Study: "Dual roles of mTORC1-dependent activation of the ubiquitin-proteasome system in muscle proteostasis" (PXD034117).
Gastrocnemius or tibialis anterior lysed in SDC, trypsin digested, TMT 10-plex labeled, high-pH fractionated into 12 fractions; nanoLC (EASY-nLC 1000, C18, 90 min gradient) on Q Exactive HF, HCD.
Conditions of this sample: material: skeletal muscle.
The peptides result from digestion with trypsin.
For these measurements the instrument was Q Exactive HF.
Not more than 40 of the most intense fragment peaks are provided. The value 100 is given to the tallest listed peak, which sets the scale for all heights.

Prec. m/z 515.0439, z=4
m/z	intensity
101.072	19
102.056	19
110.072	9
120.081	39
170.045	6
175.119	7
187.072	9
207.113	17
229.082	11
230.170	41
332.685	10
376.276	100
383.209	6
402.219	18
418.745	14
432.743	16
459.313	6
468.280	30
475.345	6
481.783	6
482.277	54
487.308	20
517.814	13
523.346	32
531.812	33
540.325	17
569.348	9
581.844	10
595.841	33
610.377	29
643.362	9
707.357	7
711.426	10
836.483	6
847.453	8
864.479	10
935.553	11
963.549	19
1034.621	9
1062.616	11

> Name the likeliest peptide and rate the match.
{"[TMT6plex]-YRDTVVVQAGESFK[TMT6plex]": 0.99}

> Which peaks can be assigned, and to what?
m/z 101.072: imm Q
m/z 102.056: imm E
m/z 120.081: imm F
m/z 187.072: internal GE
m/z 230.170: whole tag
m/z 332.685: b3 2+
m/z 376.276: y1
m/z 383.209: b4 2+
m/z 432.743: b5 2+
m/z 482.277: b6 2+
m/z 523.346: y2
m/z 531.812: b7 2+
m/z 595.841: b8 2+
m/z 610.377: y3
m/z 836.483: a5
m/z 847.453: b5-NH3
m/z 864.479: b5
m/z 935.553: a6
m/z 963.549: b6
m/z 1034.621: a7
m/z 1062.616: b7